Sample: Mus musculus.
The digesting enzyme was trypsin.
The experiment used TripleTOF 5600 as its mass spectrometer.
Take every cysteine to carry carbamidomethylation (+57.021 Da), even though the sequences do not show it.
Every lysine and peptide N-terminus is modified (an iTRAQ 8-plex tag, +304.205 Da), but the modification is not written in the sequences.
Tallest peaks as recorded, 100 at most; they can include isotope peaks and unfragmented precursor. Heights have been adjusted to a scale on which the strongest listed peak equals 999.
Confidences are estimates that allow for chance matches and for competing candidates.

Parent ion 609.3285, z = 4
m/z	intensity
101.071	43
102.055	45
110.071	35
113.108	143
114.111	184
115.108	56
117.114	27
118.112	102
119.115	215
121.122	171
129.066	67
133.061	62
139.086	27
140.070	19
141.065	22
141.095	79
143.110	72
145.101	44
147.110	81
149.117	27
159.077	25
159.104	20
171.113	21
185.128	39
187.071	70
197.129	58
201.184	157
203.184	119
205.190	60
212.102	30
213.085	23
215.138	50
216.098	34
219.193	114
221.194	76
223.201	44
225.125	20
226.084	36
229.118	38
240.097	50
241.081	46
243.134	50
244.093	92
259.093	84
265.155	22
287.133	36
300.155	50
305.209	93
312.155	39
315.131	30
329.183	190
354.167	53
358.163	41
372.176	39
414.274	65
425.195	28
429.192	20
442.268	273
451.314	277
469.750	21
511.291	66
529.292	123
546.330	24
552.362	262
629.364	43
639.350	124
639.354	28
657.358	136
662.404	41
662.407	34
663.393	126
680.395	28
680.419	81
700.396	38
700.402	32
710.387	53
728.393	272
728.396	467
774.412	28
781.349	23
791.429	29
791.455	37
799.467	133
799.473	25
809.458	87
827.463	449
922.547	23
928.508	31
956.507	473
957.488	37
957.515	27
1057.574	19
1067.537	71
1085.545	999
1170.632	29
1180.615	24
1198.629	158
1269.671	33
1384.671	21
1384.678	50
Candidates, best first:
- HSQAVEELADQLEQTK (prob. 0.99)
Formula: C90[13C]14H172N28[15N]2O36 | Calculated monoisotopic mass: 2433.2961 Da | Precursor error: -4.6 ppm | Share of listed intensity explained: 77% | Bond coverage: 15 of 15 | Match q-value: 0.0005 | From protein: Myosin-9 (Myh9, Q8VDD5) | Protein positions: 1194-1209 | Protein's organism: Mus musculus
Peak labels: 101.071 -> Q immonium, 102.055 -> E immonium, 110.071 -> H immonium, 113.108 -> tag reporter, 114.111 -> tag reporter, 115.108 -> tag reporter, 117.114 -> tag reporter, 118.112 -> tag reporter, 119.115 -> tag reporter, 121.122 -> tag reporter, 159.077 -> AD-CO internal, 171.113 -> AV internal, 185.128 -> LA internal, 187.071 -> AD internal, 215.138 -> EL-CO internal, 216.098 -> SQ internal, 229.118 -> VE internal, 241.081 -> EE-H2O internal, 243.134 -> EL internal, 244.093 -> DQ internal, 259.093 -> EE internal, 265.155 -> b2^2+, 287.133 -> SQA internal, 300.155 -> AVE internal, 305.209 -> intact tag, 329.183 -> b3^2+, 354.167 -> EEL-H2O internal, 372.176 -> EEL internal, 414.274 -> a1, 442.268 -> b1, 451.314 -> y1, 469.750 -> b6-H2O^2+, 511.291 -> b2-H2O, 529.292 -> b2, 552.362 -> y2, 629.364 -> a3, 639.350 -> b3-H2O, 657.358 -> b3, 662.407 -> y3-H2O, 663.393 -> y3-NH3, 680.419 -> y3, 700.402 -> a4, 710.387 -> b4-H2O, 728.396 -> b4, 791.455 -> y4-H2O, 799.467 -> a5, 809.458 -> y4, 827.463 -> b5, 922.547 -> y5, 928.508 -> a6, 956.507 -> b6, 957.515 -> b6 isotope, 1067.537 -> b7-H2O, 1085.545 -> b7, 1170.632 -> a8, 1180.615 -> b8-H2O, 1198.629 -> b8, 1269.671 -> b9, 1384.678 -> b10